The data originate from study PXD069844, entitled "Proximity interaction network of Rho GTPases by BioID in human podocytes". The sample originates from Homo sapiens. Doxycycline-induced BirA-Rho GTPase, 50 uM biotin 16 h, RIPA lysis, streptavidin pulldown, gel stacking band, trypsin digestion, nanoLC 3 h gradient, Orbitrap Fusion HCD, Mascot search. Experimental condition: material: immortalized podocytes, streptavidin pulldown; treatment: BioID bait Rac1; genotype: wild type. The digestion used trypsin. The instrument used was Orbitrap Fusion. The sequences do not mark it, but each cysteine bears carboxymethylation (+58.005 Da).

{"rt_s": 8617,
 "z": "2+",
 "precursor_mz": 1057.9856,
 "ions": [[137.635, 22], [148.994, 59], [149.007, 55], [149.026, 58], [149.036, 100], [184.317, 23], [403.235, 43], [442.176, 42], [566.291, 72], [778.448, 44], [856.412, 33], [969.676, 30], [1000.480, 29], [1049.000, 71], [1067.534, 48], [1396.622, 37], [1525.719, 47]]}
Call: QFNSIEDDVCQLVYVER
Match probability: 0.90
PTMs: only the fixed ones
Calculated monoisotopic mass: 2113.9626 Da
Bond coverage: 5 of 16
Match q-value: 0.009
Taxon: Homo sapiens
Observed mass: 2113.957 Da
Stretches of unproven order: Q1-E6, D7-V9, C10-Q11, L12-V13, V15-R17
Peak assignments:
y3	403.235
y4	566.291
y6	778.448
parent-H2O++	1049.000
y8	1067.534
y11	1396.622